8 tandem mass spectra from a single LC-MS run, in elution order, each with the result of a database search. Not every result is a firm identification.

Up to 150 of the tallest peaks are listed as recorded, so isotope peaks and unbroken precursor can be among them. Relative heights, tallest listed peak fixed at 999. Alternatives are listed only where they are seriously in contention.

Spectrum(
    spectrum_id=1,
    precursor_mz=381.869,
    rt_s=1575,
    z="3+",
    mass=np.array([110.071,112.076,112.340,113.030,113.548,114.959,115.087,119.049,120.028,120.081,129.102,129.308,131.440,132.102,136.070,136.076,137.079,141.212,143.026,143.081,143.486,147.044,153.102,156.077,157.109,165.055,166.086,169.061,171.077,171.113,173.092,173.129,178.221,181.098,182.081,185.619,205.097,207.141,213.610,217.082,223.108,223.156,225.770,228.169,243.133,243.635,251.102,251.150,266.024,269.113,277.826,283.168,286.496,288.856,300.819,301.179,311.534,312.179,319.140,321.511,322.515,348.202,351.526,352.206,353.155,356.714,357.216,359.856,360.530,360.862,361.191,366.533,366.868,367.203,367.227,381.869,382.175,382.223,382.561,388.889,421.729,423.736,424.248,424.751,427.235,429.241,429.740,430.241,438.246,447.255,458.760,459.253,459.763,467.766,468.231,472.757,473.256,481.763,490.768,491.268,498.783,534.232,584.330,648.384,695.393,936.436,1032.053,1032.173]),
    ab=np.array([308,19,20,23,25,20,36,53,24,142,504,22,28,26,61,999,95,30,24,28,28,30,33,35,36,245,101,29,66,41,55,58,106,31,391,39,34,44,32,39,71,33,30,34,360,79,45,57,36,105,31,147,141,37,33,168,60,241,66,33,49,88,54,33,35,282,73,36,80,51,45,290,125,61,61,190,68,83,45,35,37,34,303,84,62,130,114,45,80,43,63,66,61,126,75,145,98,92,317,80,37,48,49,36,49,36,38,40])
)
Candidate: RGRDVKYSY (0.98)
Calculated monoisotopic mass: 1142.5833 Da
Explained intensity: 36%
Bonds covered: 6 of 8
Observed mass: 1142.585 Da
Fragment annotation: [(136.08, "immonium Y"), (137.08, "immonium Y iso1"), (182.08, "y1"), (185.62, "b3++"), (243.13, "b4++"), (243.64, "b4++ iso1"), (251.10, "y2-H2O"), (269.11, "y2"), (348.20, "b6-NH3++"), (356.71, "b6++"), (357.22, "b6++ iso1"), (381.87, "precursor+++"), (429.24, "b7-H2O++"), (429.74, "b7-H2O++ iso1"), (430.24, "b7-H2O++ iso2"), (438.25, "b7++"), (468.23, "b4-NH3"), (472.76, "b8-H2O++"), (473.26, "b8-H2O++ iso1"), (481.76, "b8++"), (584.33, "b5"), (695.39, "b6-NH3")]

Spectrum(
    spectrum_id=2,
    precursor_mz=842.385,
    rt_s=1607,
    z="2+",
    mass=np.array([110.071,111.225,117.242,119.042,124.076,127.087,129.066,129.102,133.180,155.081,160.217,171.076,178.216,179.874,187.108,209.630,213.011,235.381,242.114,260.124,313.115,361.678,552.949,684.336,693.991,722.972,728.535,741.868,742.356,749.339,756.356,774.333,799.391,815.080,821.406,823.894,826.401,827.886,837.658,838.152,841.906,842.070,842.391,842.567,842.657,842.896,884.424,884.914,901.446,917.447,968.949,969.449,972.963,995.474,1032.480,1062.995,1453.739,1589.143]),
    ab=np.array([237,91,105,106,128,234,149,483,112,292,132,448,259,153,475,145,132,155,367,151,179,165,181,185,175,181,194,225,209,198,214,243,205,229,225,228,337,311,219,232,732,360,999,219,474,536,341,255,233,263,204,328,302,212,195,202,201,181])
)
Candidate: unassigned
Observed mass: 1682.755 Da

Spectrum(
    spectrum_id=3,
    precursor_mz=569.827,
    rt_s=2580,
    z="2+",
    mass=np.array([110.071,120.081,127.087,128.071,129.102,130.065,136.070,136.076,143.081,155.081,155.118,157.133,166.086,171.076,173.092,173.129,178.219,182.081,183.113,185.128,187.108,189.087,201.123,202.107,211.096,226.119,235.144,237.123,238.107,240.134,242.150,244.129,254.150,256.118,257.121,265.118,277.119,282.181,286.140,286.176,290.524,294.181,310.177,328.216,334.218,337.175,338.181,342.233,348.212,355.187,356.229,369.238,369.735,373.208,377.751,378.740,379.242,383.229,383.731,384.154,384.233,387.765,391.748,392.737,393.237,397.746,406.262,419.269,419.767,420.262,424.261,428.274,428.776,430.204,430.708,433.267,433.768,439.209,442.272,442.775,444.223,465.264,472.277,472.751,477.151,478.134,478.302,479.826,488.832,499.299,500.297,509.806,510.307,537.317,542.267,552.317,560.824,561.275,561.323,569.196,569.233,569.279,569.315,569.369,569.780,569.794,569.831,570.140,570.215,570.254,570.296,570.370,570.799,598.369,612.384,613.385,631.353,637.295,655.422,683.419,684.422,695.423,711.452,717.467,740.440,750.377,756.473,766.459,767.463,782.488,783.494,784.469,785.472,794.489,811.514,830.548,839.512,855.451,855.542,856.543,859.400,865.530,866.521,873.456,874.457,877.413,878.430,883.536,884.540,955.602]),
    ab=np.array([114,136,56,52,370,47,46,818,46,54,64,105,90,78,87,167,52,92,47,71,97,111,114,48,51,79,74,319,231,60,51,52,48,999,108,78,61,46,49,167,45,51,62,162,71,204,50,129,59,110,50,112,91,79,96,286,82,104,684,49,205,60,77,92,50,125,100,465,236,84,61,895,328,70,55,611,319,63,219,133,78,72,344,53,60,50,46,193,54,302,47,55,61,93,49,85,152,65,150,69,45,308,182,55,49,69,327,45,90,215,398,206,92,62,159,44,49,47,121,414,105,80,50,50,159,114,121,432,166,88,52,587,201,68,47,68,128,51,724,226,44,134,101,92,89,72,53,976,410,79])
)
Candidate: no confident match
Observed mass: 1137.639 Da

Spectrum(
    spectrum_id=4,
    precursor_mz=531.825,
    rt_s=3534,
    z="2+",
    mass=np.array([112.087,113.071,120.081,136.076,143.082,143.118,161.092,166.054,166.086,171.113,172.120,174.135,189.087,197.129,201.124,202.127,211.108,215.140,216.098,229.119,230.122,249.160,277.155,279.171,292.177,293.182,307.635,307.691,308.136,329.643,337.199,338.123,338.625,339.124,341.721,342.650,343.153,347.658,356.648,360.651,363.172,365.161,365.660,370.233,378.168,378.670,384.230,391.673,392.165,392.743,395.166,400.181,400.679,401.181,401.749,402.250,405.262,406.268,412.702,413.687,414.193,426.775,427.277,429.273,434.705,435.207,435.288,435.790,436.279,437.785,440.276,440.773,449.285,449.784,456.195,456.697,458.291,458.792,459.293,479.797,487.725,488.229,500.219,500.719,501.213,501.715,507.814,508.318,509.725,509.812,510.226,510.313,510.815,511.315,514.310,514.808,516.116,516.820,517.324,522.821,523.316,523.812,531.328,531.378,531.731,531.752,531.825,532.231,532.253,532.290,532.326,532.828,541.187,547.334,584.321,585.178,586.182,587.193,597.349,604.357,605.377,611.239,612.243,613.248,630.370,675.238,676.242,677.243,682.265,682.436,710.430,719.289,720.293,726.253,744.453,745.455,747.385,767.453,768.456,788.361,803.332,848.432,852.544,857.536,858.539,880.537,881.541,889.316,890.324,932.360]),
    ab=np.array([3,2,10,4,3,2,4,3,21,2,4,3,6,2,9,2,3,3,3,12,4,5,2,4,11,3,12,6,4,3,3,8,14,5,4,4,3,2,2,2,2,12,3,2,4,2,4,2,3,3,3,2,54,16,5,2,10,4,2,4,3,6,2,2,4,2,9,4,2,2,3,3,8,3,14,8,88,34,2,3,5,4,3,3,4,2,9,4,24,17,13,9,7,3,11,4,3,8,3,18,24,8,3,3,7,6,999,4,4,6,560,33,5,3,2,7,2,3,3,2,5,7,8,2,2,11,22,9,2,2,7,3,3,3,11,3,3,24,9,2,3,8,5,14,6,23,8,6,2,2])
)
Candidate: STIRRIGLF (0.90)
Calculated monoisotopic mass: 1061.6346 Da
Explained intensity: 47%
Bonds covered: 5 of 8
From protein: Glycogen [starch] synthase, liver (GYS2, P54840)
Residues: 458-466
Observed mass: 1061.635 Da
Fragment annotation: [(112.09, "immonium R-NH3"), (120.08, "immonium F"), (161.09, "a2"), (166.09, "y1"), (189.09, "b2"), (279.17, "y2"), (307.69, "b5++"), (384.23, "b7-NH3++"), (392.74, "b7++"), (429.27, "y7-NH3++"), (437.79, "y7++"), (440.28, "b8-H2O++"), (440.77, "b8-NH3++"), (479.80, "y8-NH3++"), (522.82, "precursor-H2O++"), (523.32, "precursor-NH3++"), (531.83, "precursor++"), (597.35, "b5-NH3"), (605.38, "y5"), (710.43, "b6-NH3"), (744.45, "y6-NH3"), (745.46, "y6-NH3 iso1"), (767.45, "b7-NH3"), (768.46, "b7-NH3 iso1"), (857.54, "y7-NH3"), (858.54, "y7-NH3 iso1"), (880.54, "b8-NH3"), (881.54, "b8-NH3 iso1")]

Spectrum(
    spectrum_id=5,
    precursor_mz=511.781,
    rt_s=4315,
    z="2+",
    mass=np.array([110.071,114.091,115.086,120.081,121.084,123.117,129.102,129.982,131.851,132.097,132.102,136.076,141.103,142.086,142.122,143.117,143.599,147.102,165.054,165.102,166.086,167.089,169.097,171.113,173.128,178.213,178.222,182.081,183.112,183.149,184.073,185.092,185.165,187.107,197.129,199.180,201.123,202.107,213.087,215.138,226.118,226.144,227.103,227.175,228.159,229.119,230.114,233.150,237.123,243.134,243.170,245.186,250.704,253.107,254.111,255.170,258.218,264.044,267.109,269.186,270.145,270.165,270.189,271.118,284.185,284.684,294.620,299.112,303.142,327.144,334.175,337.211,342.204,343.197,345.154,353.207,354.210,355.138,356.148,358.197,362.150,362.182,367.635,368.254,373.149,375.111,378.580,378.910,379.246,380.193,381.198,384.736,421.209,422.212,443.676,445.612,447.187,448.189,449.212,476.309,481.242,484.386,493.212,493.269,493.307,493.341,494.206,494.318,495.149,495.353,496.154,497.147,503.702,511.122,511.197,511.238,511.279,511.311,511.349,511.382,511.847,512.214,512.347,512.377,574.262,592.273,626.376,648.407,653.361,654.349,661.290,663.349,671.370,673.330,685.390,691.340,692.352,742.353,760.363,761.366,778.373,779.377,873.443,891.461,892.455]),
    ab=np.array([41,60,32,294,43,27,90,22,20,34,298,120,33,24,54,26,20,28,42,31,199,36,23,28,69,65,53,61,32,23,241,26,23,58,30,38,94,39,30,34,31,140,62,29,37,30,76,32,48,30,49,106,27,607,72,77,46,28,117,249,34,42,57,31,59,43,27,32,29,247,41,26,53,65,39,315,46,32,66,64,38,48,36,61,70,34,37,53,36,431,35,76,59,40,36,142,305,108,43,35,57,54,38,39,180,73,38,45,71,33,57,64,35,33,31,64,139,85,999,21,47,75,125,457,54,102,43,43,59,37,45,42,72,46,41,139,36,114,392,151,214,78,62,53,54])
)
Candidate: EHLPDVSLI (0.95)
Calculated monoisotopic mass: 1021.5444 Da
Explained intensity: 20%
Bonds covered: 6 of 8
From protein: Protein Hook homolog 2 (HOOK2, Q96ED9)
Residues: 94-102
Observed mass: 1021.547 Da
Fragment annotation: [(110.07, "immonium H"), (114.09, "y1-H2O"), (132.10, "y1"), (227.18, "y2-H2O"), (245.19, "y2"), (267.11, "b2"), (362.18, "b3-H2O"), (380.19, "b3"), (381.20, "b3 iso1"), (574.26, "b5-H2O"), (592.27, "b5"), (663.35, "a6"), (673.33, "b6-H2O"), (691.34, "b6"), (760.36, "b7-H2O"), (761.37, "b7-H2O iso1"), (778.37, "b7"), (779.38, "b7 iso1"), (873.44, "b8-H2O"), (891.46, "b8")]

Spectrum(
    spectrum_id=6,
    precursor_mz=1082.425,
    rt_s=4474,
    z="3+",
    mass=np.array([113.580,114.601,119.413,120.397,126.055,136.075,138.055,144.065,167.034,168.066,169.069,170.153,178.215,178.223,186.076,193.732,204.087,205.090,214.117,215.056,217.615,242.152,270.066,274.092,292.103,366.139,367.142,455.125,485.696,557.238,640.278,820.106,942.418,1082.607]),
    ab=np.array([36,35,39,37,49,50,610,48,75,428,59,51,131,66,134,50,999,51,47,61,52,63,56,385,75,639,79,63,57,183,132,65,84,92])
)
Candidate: none found
Observed mass: 3244.253 Da

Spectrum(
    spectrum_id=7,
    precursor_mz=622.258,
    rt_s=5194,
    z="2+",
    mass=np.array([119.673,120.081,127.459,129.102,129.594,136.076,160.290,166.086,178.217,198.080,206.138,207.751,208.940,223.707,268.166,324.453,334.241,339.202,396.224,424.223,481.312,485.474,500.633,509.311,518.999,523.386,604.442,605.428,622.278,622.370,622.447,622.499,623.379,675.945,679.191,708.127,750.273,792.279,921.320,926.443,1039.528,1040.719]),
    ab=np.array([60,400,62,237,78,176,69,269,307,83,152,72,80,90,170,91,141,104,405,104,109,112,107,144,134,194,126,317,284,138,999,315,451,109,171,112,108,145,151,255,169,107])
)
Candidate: none found
Observed mass: 1242.501 Da

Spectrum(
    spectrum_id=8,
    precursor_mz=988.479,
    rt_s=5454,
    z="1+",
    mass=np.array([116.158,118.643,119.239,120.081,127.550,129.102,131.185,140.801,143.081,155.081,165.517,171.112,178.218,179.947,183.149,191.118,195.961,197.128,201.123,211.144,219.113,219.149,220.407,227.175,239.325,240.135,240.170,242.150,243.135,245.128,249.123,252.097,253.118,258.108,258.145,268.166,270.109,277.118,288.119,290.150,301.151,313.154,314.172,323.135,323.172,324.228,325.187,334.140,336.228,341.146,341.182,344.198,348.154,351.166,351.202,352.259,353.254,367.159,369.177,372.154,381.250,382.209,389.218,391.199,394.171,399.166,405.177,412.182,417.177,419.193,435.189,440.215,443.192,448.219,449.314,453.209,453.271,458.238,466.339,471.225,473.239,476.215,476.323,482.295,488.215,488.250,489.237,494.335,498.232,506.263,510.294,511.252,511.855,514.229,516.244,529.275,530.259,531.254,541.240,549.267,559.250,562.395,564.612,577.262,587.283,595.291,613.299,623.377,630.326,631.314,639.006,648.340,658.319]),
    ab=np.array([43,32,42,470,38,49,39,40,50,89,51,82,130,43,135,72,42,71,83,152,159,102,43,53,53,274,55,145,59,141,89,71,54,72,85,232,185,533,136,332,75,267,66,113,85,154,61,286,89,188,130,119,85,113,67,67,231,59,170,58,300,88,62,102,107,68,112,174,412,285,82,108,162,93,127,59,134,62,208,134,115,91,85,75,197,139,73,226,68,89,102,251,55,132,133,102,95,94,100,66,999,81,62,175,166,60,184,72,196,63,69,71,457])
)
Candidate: AAFEGTVFF (0.90)
Calculated monoisotopic mass: 987.4702 Da
Explained intensity: 31%
Bonds covered: 6 of 8
From protein: Phospholipid-transporting ATPase IG (ATP11C, Q8NB49)
Residues: 966-974
Observed mass: 987.472 Da
Fragment annotation: [(120.08, "immonium F"), (143.08, "b2"), (240.14, "GTV-H2O internal"), (258.15, "GTV internal"), (270.11, "EGT-H2O internal"), (288.12, "EGT internal"), (290.15, "b3"), (313.15, "y2"), (334.14, "FEG internal"), (348.15, "AFE internal"), (391.20, "a4"), (405.18, "AFEG internal"), (419.19, "b4"), (435.19, "FEGT internal"), (448.22, "a5"), (476.22, "b5"), (549.27, "a6"), (559.25, "b6-H2O"), (577.26, "b6"), (658.32, "b7-H2O")]

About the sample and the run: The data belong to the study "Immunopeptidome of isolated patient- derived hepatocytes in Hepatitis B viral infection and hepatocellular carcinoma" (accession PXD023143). The sample comes from Homo sapiens. No protease step here; the peptides were measured undigested. The instrument in this experiment was Orbitrap Fusion Lumos; ions were fragmented by HCD.